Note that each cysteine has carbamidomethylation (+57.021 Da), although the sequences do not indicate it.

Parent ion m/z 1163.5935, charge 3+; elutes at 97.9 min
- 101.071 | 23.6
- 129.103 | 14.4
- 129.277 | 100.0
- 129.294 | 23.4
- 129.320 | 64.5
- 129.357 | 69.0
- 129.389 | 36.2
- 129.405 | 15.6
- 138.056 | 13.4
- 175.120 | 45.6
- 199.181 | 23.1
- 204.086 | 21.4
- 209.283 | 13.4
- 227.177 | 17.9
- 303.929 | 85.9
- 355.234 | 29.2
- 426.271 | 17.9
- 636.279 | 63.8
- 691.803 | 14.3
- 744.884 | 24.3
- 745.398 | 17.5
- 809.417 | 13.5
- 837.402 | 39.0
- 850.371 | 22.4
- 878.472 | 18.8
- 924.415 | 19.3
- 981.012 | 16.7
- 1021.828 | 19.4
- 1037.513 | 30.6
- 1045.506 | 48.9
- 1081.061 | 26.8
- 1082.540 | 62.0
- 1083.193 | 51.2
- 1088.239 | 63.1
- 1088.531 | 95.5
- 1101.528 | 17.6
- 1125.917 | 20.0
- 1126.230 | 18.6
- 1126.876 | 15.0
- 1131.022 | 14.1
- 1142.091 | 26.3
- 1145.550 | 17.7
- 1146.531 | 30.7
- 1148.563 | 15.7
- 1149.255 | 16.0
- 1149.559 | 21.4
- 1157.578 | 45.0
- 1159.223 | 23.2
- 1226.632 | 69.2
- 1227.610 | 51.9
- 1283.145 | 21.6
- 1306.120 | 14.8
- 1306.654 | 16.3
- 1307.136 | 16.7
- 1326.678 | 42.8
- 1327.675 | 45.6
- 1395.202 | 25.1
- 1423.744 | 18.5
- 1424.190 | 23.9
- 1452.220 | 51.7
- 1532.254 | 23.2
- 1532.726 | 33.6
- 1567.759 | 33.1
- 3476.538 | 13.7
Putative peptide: ILQACGGHSLGAYSISSGIQPIREDVAQYIER [90%]
Modified residues: only the fixed ones
Chemical formula: C151H242N44O49S
Monoisotopic mass: 3487.7518 Da
Precursor mass error: +2.0 ppm
Explained intensity: 33%
Cleavages seen: 14 of 31
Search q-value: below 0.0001
Stretches of unproven order: G11-Y13, S14-I15, S16-Q20, P21-D25, V26-E31
Ion assignments: imm. Q (101.07); y1 (175.12); a2 (199.18); b2 (227.18); b3 (355.23); b4 (426.27); y12++ (744.88); b8 (837.40); y7 (878.47); y17++ (981.01); b10 (1037.51); y19++ (1081.06); b12-NH3 (1148.56); b12-NH3 M+1 (1149.56); prec-H2O+++ (1157.58); y22++ (1226.63); y23++ (1283.15); y24++ (1326.68); y25++ (1395.20); y26++ (1423.74); y27++ (1452.22); y28++ (1532.25); y29++ (1567.76)

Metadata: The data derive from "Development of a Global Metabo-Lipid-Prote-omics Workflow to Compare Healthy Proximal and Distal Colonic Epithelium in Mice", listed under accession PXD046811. Source organism: Mus musculus. Conditions of this sample: genotype: wild type; health: healthy. The protease used was trypsin. Setup: Q Exactive HF-X, HCD.